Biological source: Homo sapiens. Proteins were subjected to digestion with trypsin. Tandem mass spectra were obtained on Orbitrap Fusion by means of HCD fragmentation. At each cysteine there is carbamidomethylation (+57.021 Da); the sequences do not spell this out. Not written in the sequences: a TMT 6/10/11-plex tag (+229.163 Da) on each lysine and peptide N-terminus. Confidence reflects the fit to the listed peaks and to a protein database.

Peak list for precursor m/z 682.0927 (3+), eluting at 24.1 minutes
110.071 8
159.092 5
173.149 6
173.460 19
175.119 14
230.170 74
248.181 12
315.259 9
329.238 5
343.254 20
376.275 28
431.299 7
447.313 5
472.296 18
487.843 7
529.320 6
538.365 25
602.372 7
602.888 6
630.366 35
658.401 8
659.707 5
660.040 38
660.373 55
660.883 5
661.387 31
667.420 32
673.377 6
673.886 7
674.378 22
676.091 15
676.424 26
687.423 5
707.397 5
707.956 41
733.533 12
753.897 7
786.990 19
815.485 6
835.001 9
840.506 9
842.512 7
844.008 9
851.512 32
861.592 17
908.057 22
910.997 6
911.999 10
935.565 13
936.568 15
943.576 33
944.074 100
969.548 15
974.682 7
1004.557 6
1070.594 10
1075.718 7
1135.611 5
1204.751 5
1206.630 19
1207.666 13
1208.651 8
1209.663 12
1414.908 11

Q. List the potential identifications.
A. IEGTPLETIQKK (99%)

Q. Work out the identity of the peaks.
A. 230.170 whole tag; 315.259 a1; 343.254 b1; 376.275 y1; 431.299 y3++; 472.296 b2; 487.843 y4++; 529.320 b3; 538.365 y5++; 602.372 a4; 602.888 y6++; 630.366 b4; 676.091 p-H2O+++; 676.424 p-NH3+++; 707.956 y8++; 733.533 y2; 786.990 y10++; 835.001 b11++; 840.506 b6; 842.512 y11-H2O++; 851.512 y11++; 861.592 y3; 969.548 b7; 974.682 y4; 1070.594 b8; 1075.718 y5; 1414.908 y8

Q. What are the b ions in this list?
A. b1, b2, b3, b4, b6, b7, b8 and b11.